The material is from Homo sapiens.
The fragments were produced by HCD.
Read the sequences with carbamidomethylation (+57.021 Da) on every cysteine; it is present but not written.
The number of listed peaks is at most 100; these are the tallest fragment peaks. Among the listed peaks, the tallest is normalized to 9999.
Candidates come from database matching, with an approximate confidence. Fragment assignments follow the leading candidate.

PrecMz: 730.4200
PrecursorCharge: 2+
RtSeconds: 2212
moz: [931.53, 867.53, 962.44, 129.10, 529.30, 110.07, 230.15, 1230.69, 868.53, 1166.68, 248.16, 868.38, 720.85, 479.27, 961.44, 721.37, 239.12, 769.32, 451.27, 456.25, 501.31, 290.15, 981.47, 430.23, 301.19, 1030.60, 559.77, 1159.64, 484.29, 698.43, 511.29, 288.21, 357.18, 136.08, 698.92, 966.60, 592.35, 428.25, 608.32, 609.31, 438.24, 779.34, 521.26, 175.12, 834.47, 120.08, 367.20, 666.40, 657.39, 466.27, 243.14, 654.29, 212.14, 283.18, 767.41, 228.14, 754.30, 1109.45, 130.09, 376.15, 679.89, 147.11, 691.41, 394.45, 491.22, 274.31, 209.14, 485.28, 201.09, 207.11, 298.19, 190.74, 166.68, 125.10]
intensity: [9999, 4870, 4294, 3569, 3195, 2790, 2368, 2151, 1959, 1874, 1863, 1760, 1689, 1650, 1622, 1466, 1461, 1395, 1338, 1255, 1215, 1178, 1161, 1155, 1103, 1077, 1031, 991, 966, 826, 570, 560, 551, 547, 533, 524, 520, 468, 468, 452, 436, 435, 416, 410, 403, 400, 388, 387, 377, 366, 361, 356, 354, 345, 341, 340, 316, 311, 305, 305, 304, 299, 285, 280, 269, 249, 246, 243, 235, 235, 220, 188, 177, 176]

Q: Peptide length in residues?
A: Length: 13 residues.

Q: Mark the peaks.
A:
147.11,y1
608.32,y5
834.47,y7
931.53,y8
466.27,y8 2+
1030.60,y9
1159.64,y10
1230.69,y11
679.89,y12 2+
230.15,b2
301.19,b3
430.23,b4
529.30,b5
129.10,y1-H2O
130.09,y1-NH3
867.53,y8-CH4SO
966.60,y9-CH4SO
1166.68,y11-CH4SO
212.14,b2-H2O
283.18,b3-H2O
511.29,b5-H2O
501.31,a5
428.25,int KAEV

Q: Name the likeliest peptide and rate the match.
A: TKAEVPLIM(ox)NSIK
Match confidence: 0.99